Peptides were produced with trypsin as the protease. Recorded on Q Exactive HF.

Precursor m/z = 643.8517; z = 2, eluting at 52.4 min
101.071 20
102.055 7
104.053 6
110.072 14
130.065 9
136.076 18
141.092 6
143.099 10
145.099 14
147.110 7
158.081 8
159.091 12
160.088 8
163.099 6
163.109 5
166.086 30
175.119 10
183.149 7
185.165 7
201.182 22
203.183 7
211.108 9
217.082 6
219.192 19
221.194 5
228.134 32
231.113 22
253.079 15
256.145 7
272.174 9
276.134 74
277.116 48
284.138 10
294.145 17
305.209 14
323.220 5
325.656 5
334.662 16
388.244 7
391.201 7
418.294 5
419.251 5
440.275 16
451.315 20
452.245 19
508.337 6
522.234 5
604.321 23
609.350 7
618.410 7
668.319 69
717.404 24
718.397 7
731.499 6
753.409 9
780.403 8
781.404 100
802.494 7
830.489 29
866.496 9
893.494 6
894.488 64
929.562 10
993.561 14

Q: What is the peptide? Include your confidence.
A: (+304.21)-M(+15.99)TDLIVQF
Match probability: 0.99

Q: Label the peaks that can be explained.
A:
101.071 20 Q immonium
102.055 7 none
104.053 6 M immonium
110.072 14 none
130.065 9 none
136.076 18 none
141.092 6 none
143.099 10 none
145.099 14 none
147.110 7 none
158.081 8 none
159.091 12 none
160.088 8 none
163.099 6 none
163.109 5 none
166.086 30 y1
175.119 10 none
183.149 7 none
185.165 7 none
201.182 22 none
203.183 7 none
211.108 9 none
217.082 6 none
219.192 19 none
221.194 5 none
228.134 32 none
231.113 22 none
253.079 15 none
256.145 7 none
272.174 9 none
276.134 74 y2-18
277.116 48 y2-17
284.138 10 none
294.145 17 y2
305.209 14 cleaved tag
323.220 5 none
325.656 5 none
334.662 16 none
388.244 7 none
391.201 7 none
418.294 5 none
419.251 5 none
440.275 16 none
451.315 20 none
452.245 19 b1
508.337 6 none
522.234 5 none
604.321 23 b3-64
609.350 7 none
618.410 7 none
668.319 69 b3
717.404 24 b4-64
718.397 7 none
731.499 6 none
753.409 9 a4
780.403 8 none
781.404 100 b4
802.494 7 none
830.489 29 b5-64
866.496 9 a5
893.494 6 none
894.488 64 b5
929.562 10 b6-64
993.561 14 b6

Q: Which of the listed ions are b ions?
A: b1, b3, b4, b5 and b6.

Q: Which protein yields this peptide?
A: Putative myosin heavy chain, non-muscle-like (C7M84_023302, A0A3R7MQU7), residues 315 to 322.

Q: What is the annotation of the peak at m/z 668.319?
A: Assignment for m/z 668.319: b3, i.e. the first 3 residues (MTD), charge 1+.

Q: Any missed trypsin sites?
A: Missed sites: 0.